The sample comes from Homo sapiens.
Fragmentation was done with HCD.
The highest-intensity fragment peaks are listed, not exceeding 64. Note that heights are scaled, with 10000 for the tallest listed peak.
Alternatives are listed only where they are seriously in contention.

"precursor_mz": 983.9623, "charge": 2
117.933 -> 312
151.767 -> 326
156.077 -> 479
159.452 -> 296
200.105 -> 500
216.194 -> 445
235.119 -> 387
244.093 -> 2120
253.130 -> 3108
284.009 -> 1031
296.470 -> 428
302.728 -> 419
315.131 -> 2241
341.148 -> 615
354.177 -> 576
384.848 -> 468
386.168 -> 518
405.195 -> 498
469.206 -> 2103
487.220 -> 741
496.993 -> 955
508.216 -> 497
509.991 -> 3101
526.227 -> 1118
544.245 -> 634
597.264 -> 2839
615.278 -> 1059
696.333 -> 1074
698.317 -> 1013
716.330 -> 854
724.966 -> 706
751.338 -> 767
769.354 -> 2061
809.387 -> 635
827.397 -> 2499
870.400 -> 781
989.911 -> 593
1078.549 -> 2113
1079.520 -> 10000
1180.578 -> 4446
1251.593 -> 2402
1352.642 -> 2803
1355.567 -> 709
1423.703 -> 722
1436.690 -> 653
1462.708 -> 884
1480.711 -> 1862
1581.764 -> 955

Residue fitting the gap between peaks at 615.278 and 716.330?
Difference 101.052, in line with threonine (T) (residue mass 101.048).

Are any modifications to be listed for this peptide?
Yes, as follows: deamidation on Q21.

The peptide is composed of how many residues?
23 amino acid residues.

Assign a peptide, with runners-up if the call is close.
{"DGAAATGATATPSAGASGGLQ(+0.98)PH": 0.99}

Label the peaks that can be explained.
156.077 [y1], 200.105 [internal GAA], 235.119 [y2-H2O], 244.093 [b3], 253.130 [y2], 315.131 [b4], 386.168 [b5], 469.206 [b6-H2O], 487.220 [b6], 526.227 [b7-H2O], 544.245 [b7], 597.264 [b8-H2O], 615.278 [b8], 696.333 [y7], 698.317 [b9-H2O], 716.330 [b9], 769.354 [b10-H2O], 870.400 [b11-H2O], 1079.520 [y12], 1180.578 [y13], 1251.593 [y14], 1352.642 [y15], 1423.703 [y16], 1462.708 [y17-H2O], 1480.711 [y17], 1581.764 [y18]

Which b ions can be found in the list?
b3, b4, b5, b6, b7, b8 and b9.

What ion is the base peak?
Identity of m/z 1079.520: y12 - the last 12 residues (PSAGASGGLQPH), charge 1+.